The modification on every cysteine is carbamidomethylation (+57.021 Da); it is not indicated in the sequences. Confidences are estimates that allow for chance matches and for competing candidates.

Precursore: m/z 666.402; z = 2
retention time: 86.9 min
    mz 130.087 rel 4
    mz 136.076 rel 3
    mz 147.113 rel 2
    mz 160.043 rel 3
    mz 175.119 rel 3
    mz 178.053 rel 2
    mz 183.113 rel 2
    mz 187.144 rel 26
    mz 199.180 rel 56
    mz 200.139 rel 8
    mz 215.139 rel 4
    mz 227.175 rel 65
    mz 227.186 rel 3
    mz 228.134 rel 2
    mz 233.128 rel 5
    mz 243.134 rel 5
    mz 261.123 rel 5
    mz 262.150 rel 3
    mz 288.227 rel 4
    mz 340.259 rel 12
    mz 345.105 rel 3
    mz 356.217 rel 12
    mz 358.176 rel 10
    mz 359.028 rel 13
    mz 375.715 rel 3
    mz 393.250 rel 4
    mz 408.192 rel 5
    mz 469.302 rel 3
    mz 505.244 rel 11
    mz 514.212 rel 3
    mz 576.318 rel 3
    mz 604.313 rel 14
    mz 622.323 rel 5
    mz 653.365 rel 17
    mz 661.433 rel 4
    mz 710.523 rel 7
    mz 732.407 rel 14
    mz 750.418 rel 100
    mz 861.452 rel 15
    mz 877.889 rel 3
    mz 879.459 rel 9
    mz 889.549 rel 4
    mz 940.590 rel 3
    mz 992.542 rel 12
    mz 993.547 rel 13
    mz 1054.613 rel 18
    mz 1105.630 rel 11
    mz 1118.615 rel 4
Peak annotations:
  130.087 y1-NH3
  136.076 Imm-Y
  147.113 y1
  199.180 a2
  215.139 internal LE-CO
  227.175 b2
  233.128 internal PY-CO
  243.134 internal LE
  261.123 internal PY
  340.259 b3
  356.217 internal ILE
  358.176 internal PPY
  375.715 y6++
  393.250 y3
  408.192 internal PYF
  469.302 internal LILE
  505.244 internal PPYF
  604.313 internal PPYFV
  653.365 y5
  661.433 b6-H2O
  750.418 y6
  861.452 y7-H2O
  879.459 y7
  992.542 y8
  993.547 y8 iso1
  1105.630 y9
Interpretation: ILILEPPYFVK - 0.99
Modified residues: none; Share of listed intensity explained: 75%; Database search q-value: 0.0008; From protein: Titin (Ttn, A2ASS6); Protein positions: 8843-8853; Taxon: Mus musculus; Cleavage: one end was not made by the enzyme

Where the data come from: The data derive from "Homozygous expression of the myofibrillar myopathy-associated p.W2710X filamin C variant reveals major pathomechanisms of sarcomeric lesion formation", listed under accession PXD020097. Sample from Mus musculus. Conditions of this sample: material: soleus muscle fiber sarcoplasm, laser-microdissected; extract: tryptic digest. Enzyme: trypsin. Measured on Q Exactive.